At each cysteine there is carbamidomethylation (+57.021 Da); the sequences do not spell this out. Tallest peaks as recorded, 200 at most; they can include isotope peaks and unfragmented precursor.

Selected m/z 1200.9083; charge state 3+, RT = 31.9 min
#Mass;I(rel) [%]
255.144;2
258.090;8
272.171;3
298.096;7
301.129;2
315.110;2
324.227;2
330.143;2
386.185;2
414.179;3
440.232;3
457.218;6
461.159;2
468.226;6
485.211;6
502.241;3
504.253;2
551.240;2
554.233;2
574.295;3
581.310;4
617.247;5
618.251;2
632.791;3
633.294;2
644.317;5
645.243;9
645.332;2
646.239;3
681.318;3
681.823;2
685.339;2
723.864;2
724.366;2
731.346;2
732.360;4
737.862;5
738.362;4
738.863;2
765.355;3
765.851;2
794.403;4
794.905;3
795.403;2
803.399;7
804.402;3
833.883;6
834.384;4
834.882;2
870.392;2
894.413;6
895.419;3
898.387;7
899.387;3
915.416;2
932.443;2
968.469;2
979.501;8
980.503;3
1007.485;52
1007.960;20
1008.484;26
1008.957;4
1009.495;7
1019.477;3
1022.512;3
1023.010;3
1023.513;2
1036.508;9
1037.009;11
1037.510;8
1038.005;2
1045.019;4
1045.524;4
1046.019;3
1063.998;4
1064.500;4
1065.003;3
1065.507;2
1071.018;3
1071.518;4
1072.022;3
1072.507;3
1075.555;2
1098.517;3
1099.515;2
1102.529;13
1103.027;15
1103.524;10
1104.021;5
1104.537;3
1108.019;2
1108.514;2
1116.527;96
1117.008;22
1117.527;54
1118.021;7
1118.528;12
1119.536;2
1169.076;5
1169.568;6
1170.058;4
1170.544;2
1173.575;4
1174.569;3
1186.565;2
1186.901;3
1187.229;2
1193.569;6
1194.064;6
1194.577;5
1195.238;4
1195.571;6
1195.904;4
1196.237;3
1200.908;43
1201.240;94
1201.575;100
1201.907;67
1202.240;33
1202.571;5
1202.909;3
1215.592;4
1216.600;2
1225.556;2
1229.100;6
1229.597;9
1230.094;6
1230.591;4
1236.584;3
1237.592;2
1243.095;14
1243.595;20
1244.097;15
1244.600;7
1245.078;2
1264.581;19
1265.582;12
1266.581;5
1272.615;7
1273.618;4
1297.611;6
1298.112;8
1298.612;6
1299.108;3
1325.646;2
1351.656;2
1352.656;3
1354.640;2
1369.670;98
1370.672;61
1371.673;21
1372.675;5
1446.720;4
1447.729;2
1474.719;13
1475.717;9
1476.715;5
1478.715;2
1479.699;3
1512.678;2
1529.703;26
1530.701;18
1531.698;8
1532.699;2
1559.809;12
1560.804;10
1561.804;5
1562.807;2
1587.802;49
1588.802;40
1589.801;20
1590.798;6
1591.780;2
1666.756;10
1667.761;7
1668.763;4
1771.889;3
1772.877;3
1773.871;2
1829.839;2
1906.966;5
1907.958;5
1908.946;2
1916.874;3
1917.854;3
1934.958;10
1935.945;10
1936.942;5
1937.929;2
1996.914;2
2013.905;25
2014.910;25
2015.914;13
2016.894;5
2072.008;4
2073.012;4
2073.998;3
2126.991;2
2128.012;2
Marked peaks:
m/z 272.17: y2
m/z 574.30: y6
m/z 645.33: y7
m/z 732.36: y8
m/z 803.40: y9
m/z 932.44: y10
m/z 1019.48: y11
m/z 1116.53: y12
m/z 1215.59: y13
m/z 1272.62: y14
m/z 1369.67: y15
m/z 685.34: y15++
m/z 1529.70: y16
m/z 765.36: y16++
m/z 1666.76: y17
m/z 833.88: y17++
m/z 915.42: y18++
m/z 2013.91: y20
m/z 2126.99: y21
m/z 1064.00: y21++
m/z 1169.08: y23++
m/z 1297.61: y25++
m/z 644.32: b6
m/z 731.35: b7
m/z 894.41: b8
m/z 504.25: b9++
m/z 1264.58: b11
m/z 632.79: b11++
m/z 681.32: b12++
m/z 1474.72: b13
m/z 737.86: b13++
m/z 1587.80: b14
m/z 794.40: b14++
m/z 1771.89: b16
m/z 1934.96: b17
m/z 2072.01: b18
m/z 1036.51: b18++
m/z 1193.57: b21++
m/z 1243.10: b22++
m/z 255.14: y2-NH3
m/z 1098.52: y12-H2O
m/z 1351.66: y15-H2O
m/z 1352.66: y15-NH3
m/z 1512.68: y16-NH3
m/z 1108.02: b19-NH3++
m/z 1236.58: a11
m/z 1446.72: a13
m/z 1559.81: a14
m/z 1906.97: a17
m/z 1195.24: prec-NH3+++
m/z 1200.91: prec+++
m/z 258.09: int PC
m/z 298.10: int HC
m/z 301.13: int YH
m/z 315.11: int CPG
m/z 324.23: int PLL
m/z 414.18: int CPGV
m/z 461.16: int YHC
m/z 468.23: int LPCP
m/z 485.21: int PSYH
m/z 581.31: int PCPLL
m/z 645.24: int PSYHC
m/z 633.29: b11++ isotope
m/z 681.82: b12++ isotope
m/z 738.36: b13++ isotope
m/z 738.86: b13++ 2nd isotope
m/z 765.85: y16++ isotope
m/z 794.91: b14++ isotope
m/z 795.40: b14++ 2nd isotope
m/z 804.40: y9 isotope
m/z 834.38: y17++ isotope
m/z 834.88: y17++ 2nd isotope
m/z 895.42: b8 isotope
m/z 1037.01: b18++ isotope
m/z 1037.51: b18++ 2nd isotope
m/z 1038.01: b18++ 3rd isotope
m/z 1064.50: y21++ isotope
m/z 1065.00: y21++ 2nd isotope
m/z 1065.51: y21++ 3rd isotope
m/z 1099.52: y12-H2O isotope
m/z 1108.51: b19-NH3++ isotope
m/z 1117.53: y12 isotope
m/z 1118.53: y12 2nd isotope
m/z 1119.54: y12 3rd isotope
m/z 1169.57: y23++ isotope
m/z 1194.06: b21++ isotope
m/z 1195.57: prec-NH3+++ isotope
m/z 1195.90: prec-NH3+++ 2nd isotope
m/z 1196.24: prec-NH3+++ 3rd isotope
m/z 1201.24: prec+++ isotope
m/z 1201.58: prec+++ 2nd isotope
m/z 1201.91: prec+++ 3rd isotope
m/z 1216.60: y13 isotope
m/z 1237.59: a11 isotope
m/z 1243.60: b22++ isotope
m/z 1244.10: b22++ 2nd isotope
m/z 1244.60: b22++ 3rd isotope
m/z 1265.58: b11 isotope
m/z 1266.58: b11 2nd isotope
m/z 1273.62: y14 isotope
m/z 1298.11: y25++ isotope
m/z 1298.61: y25++ 2nd isotope
m/z 1299.11: y25++ 3rd isotope
m/z 1370.67: y15 isotope
m/z 1371.67: y15 2nd isotope
m/z 1372.68: y15 3rd isotope
m/z 1447.73: a13 isotope
m/z 1475.72: b13 isotope
m/z 1476.72: b13 2nd isotope
m/z 1530.70: y16 isotope
m/z 1531.70: y16 2nd isotope
m/z 1532.70: y16 3rd isotope
m/z 1560.80: a14 isotope
m/z 1561.80: a14 2nd isotope
m/z 1562.81: a14 3rd isotope
m/z 1588.80: b14 isotope
m/z 1589.80: b14 2nd isotope
m/z 1590.80: b14 3rd isotope
m/z 1667.76: y17 isotope
m/z 1668.76: y17 2nd isotope
m/z 1772.88: b16 isotope
m/z 1773.87: b16 2nd isotope
m/z 1907.96: a17 isotope
m/z 1908.95: a17 2nd isotope
m/z 1935.95: b17 isotope
m/z 1936.94: b17 2nd isotope
m/z 1937.93: b17 3rd isotope
m/z 2014.91: y20 isotope
m/z 2015.91: y20 2nd isotope
m/z 2073.01: b18 isotope
m/z 2074.00: b18 2nd isotope
m/z 2128.01: y21 isotope
Ranked matches: {"ARMGVESYLPCPLLPSYHCPGVPSEASAGSGTPR": "firm"}
Mods: only the fixed ones
Bonds covered: 22 of 33
Protein match: Prolyl hydroxylase EGLN2 (EGLN2, Q96KS0)
Taxon: Homo sapiens
Neutral mass: 3599.703 Da

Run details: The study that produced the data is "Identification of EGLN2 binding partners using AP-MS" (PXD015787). Sample: Homo sapiens. Recorded for this sample: material: cell lysate GST pull-down; extract: GST affinity purification, tryptic peptides. Enzyme: trypsin. MS instrument: Q Exactive | fragmentation: HCD.